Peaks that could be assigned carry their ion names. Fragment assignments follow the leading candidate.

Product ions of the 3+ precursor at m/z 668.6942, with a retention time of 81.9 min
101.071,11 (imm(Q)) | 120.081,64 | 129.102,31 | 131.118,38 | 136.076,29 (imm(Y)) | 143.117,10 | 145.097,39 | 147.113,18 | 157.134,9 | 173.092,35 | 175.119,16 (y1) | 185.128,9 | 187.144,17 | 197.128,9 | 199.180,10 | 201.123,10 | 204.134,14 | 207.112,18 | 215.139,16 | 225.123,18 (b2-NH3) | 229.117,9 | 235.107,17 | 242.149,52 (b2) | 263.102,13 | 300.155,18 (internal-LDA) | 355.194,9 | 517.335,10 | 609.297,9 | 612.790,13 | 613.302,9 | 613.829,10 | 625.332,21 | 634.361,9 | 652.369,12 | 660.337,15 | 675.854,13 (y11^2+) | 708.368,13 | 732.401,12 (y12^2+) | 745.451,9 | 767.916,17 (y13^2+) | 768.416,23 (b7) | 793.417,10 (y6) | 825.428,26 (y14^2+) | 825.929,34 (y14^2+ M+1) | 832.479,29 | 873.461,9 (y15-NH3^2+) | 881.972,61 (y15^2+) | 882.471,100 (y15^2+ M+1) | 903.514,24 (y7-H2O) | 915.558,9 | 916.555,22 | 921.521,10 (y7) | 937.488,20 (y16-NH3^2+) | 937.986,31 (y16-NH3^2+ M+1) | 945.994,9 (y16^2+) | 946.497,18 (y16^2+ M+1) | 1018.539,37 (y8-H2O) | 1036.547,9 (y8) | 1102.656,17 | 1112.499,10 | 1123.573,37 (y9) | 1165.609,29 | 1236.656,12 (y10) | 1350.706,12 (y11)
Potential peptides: {"IQLDALNLSDKNYEIVR": "confident, 99%"}
Modifications: none
Calculated mass: 2003.0688 Da
Matched intensity: 51%
Bonds covered: 12 of 16
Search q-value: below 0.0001
Observed mass: 2003.061 Da

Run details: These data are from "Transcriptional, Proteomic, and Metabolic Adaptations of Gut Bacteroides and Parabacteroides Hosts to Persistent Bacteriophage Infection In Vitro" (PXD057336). Protease for the digest: trypsin. Instrument used: Orbitrap Exploris 480. Fragmentation used: HCD.